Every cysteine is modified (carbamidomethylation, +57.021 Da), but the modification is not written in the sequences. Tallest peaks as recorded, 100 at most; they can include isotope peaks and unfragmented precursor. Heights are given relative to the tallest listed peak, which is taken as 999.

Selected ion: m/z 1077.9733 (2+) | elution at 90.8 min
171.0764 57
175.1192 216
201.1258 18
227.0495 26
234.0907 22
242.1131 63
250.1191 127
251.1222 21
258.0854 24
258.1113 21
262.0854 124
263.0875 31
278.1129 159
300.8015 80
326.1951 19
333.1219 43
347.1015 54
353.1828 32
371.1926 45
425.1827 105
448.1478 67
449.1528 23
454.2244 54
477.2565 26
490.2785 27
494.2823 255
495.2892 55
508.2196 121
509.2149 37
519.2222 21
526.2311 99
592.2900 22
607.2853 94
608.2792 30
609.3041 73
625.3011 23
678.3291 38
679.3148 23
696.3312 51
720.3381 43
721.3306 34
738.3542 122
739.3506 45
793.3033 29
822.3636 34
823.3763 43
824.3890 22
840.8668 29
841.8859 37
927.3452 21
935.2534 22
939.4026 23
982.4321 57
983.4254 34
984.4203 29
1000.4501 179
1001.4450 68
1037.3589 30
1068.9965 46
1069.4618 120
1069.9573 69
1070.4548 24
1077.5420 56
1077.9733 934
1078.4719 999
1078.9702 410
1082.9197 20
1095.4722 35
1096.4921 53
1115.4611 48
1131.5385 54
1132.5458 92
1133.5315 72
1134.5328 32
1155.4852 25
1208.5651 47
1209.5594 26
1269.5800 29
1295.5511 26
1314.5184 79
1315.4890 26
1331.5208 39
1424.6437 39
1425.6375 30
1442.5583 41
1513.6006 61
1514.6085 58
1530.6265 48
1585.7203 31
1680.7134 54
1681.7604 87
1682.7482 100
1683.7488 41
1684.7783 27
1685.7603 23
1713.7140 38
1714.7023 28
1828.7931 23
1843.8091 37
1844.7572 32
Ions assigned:
mz,ion
175.1192,y1 +R
494.2823,y3 +YR
609.3041,y4 +D
738.3542,y5 +E
1000.4501,y7 +FD
1115.4611,y8 +D
1331.5208,y10 +SE
1530.6265,y12 +AQ
939.4026,y15++ +FTV
278.1129,b2 +NY
425.1827,b3 +F
526.2311,b4 +T
625.3011,b5 +V
696.3312,b6 +A
1155.4852,b10
477.2565,y3-NH3
592.2900,y4-NH3
720.3381,y5-H2O
721.3306,y5-NH3
982.4321,y7-H2O
1314.5184,y10-NH3
1442.5583,y11-NH3
1513.6006,y12-NH3
1713.7140,y14-NH3
508.2196,b4-H2O
607.2853,b5-H2O
608.2792,b5-NH3
678.3291,b6-H2O
679.3148,b6-NH3
250.1191,a2
1069.4618,p-NH3++
1077.9733,p++
251.1222,a2 isotope
495.2892,y3 isotope
1001.4450,y7 isotope
1069.9573,p-NH3++ isotope
1070.4548,p-NH3++ 2nd isotope
1078.4719,p++ isotope
1078.9702,p++ 2nd isotope
1514.6085,y12-NH3 isotope
Likeliest peptide: NYFTVAQSEDFDEDYRR [confident, 99%]
PTMs: none; Theoretical neutral mass: 2153.9290 Da; Order taken from the database: N1-Y2, S8-E9, F11-D12, Y15-R16

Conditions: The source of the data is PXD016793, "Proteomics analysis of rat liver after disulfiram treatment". The sample material stems from Rattus norvegicus. Sample details: strain: Sprague-Dawley; material: liver; treatment: disulfiram; dose: 100 mg/kg body weight; medium: standard diet; time: 12 weeks. The enzyme used for digestion was trypsin. Setup: Q Exactive, HCD.